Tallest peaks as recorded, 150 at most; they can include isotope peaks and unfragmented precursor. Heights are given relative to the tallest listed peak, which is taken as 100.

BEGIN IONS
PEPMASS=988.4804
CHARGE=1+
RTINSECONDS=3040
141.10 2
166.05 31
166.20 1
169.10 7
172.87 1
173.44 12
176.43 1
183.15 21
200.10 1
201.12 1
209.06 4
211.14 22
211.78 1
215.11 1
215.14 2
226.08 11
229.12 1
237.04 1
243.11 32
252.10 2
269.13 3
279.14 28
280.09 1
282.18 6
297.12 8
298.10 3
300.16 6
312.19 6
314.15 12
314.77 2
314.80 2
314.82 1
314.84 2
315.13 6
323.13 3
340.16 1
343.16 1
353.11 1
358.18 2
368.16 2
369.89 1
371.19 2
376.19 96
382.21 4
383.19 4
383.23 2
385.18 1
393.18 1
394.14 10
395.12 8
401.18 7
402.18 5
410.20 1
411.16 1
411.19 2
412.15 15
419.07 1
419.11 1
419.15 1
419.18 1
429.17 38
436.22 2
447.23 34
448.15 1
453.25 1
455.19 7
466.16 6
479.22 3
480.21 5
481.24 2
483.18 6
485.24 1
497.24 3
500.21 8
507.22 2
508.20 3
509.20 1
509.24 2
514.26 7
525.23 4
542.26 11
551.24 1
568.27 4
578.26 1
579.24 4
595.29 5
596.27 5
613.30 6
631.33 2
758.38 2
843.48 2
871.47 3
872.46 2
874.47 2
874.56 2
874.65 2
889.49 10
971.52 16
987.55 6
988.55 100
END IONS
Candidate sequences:
  NQADIAPLM(ox), probability 99%
Monoisotopic mass: 987.4695 Da
Precursor mass error: +3.6 ppm
Matched intensity: 57%
Bonds covered: 7 of 8
Protein: GPI ethanolamine phosphate transferase 1 (PIGN, O95427)
Species: Homo sapiens
Order not shown by the fragments: N1-Q2
Identified fragments: 141.10 = int. AP-CO; 166.05 = y1+; 169.10 = int. AP; 183.15 = int. PL-CO; 200.10 = int. QA; 201.12 = int. DI-CO; 211.14 = int. PL; 215.11 = a2+; 215.14 = y2-CH4SO+; 229.12 = int. DI; 243.11 = b2+; 279.14 = y2+; 282.18 = int. IAP; 300.16 = int. ADI; 312.19 = y3-CH4SO+; 314.15 = b3+; 315.13 = int. QAD; 358.18 = y3-H2O+; 371.19 = int. ADIA; 376.19 = y3+; 383.23 = y4-CH4SO+; 401.18 = a4+; 411.16 = b4-H2O+; 412.15 = b4-NH3+; 429.17 = b4+; 447.23 = y4+; 514.26 = a5+; 525.23 = b5-NH3+; 542.26 = b5+; 595.29 = b6-H2O+; 596.27 = b6-NH3+; 613.30 = b6+

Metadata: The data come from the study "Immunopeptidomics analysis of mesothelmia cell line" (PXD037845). Species of origin: Homo sapiens. No protease was used to prepare these peptides. Instrument: Orbitrap Fusion.